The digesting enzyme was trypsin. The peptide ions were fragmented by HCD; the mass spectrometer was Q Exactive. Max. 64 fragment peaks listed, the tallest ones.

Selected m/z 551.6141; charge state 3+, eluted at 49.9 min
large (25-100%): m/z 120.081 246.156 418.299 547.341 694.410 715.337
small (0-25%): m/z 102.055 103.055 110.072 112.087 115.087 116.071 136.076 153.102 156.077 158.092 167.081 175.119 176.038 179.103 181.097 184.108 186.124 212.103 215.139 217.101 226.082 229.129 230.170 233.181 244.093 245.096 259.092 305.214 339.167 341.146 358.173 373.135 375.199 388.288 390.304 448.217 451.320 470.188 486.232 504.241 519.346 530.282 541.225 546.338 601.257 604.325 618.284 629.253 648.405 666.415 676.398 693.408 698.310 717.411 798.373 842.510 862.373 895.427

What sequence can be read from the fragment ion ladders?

The 3+ precursor at m/z 551.6141 corresponds to a neutral mass of 1651.820 Da.

Reading the y ions from the C-terminus, with water plus a proton (19.018) as the start:
y1 175.119: +156.101 = R
y2 246.156: +71.037 = A
y3 375.199: +129.043 = E
y4 504.241: +129.042 = E
y5 618.284: +114.043 = N
y6 715.337: +97.053 = P
y7 862.373: +147.036 = M(+15.99)
Subtract the last y ion from the whole peptide (MH+): 790.45 = a stretch that the mass alone does not identify

b ions read from the N-terminal end; the starting point is a proton (1.007):
b1 418.299: +417.292 = L/I with the terminal +304.21
b2 547.341: +129.042 = E
b3 694.410: +147.069 = F

Joining the ladders at b 694.410 and y 862.373: 97.05 = P

The match is the peptide [TMTpro]-IEFPM[Oxidation]PNEEAR. Its calculated mass is 1651.820 Da. The mass differences alone cannot distinguish L from I.

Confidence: confident, 99%
Fragment ions:
m/z 102.06: imm E
m/z 112.09: imm R-NH3
m/z 120.08: imm F
m/z 158.09: y1-NH3
m/z 175.12: y1
m/z 184.11: internal PN-CO
m/z 212.10: internal PN
m/z 217.10: internal PM[Oxidation]-CO
m/z 226.08: internal NE-H2O
m/z 229.13: y2-NH3
m/z 244.09: internal NE
m/z 245.10: internal PM[Oxidation]
m/z 246.16: y2
m/z 259.09: internal EE
m/z 305.21: whole tag
m/z 341.15: internal PNE
m/z 358.17: y6^2+
m/z 373.14: internal NEE
m/z 375.20: y3
m/z 390.30: a1
m/z 418.30: b1
m/z 470.19: internal PNEE
m/z 486.23: y4-H2O
m/z 504.24: y4
m/z 519.35: a2
m/z 530.28: parent-CH4SO^3+
m/z 541.23: internal PNEEA
m/z 547.34: b2
m/z 601.26: y5-NH3
m/z 618.28: y5
m/z 666.42: a3
m/z 676.40: b3-H2O
m/z 694.41: b3
m/z 698.31: y6-NH3
m/z 715.34: y6
m/z 798.37: y7-CH4SO
m/z 862.37: y7
m/z 895.43: y8-CH4SO